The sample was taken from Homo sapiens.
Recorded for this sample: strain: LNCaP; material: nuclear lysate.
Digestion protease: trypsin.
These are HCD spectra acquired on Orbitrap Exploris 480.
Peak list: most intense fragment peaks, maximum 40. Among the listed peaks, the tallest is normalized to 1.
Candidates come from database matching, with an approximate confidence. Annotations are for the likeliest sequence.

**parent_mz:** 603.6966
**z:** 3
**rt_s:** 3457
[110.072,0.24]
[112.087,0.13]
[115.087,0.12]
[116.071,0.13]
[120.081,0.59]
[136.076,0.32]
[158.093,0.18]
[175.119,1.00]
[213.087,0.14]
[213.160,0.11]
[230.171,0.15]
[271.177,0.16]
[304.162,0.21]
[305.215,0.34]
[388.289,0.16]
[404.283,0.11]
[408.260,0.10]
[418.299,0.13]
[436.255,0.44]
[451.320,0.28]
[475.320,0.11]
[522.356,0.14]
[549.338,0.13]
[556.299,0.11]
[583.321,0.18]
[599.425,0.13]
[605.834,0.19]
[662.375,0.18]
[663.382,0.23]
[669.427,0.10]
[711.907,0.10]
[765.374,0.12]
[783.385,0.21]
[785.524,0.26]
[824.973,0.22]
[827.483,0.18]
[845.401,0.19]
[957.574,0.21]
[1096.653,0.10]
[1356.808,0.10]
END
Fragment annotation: y1 = 175.12, y5 = 599.43, y7 = 785.52, y9 = 957.57, b1 = 436.26, b2 = 583.32, b7^2 = 556.30, b8^2 = 605.83, b9^2 = 662.38, b10^2 = 711.91, y1-NH3 = 158.09, y2-NH3 = 271.18, y10-NH3 = 1096.65, y12-NH3 = 1356.81, a1 = 408.26, internal VI = 213.16, imm R-NH3 = 112.09, imm F = 120.08, intact tag = 305.22
Best hit: [TMTpro]-MFLRGDSVIVVLR, 99%
PTMs: a TMTpro tag on the N-terminus
Chemical formula: C76[13C]7H142N20[15N]2O20S
Theoretical neutral mass: 1808.0667 Da
Explained intensity: 56%
Bonds covered: 9 of 12